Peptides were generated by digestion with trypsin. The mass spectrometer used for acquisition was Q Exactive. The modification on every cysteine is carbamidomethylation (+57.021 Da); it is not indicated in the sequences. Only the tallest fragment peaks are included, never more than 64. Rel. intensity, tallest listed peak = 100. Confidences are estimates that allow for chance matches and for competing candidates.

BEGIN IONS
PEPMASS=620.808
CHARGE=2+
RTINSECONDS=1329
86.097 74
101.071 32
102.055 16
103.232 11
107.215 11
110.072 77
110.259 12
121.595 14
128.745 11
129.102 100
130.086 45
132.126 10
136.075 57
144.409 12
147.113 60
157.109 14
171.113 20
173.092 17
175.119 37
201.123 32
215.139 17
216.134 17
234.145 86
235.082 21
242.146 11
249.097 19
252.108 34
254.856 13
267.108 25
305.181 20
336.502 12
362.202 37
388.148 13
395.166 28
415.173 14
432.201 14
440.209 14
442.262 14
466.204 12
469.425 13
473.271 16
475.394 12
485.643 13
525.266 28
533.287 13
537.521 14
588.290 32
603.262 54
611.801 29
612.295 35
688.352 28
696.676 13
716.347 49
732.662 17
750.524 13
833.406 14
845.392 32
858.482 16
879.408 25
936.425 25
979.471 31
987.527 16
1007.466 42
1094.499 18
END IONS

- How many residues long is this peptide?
  Residue count: 11.

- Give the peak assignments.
  147.113 = y1 +K; 234.145 = y2 +S; 305.181 = y3 +A; 362.202 = y4 +G; 525.266 = y5 +Y; 603.262 = b5; 716.347 = b6 +I; 879.408 = b7 +Y; 440.209 = b7(2+); 936.425 = b8 +G; 1007.466 = b9 +A; 1094.499 = b10 +S; 129.102 = y1-18; 130.086 = y1-17; 216.134 = y2-18; 979.471 = y9-18; 688.352 = a6; 611.801 = precursor-18(2+); 612.295 = precursor-17(2+); 86.097 = immonium L/I; 136.075 = immonium Y

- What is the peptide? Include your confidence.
  - RSNMNIYGASK: high, 99%

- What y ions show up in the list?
  y1, y2, y3, y4 and y5.

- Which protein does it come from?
  Microsomal triglyceride transfer protein (MTTP, A0A671WSL7), residues 682 to 692.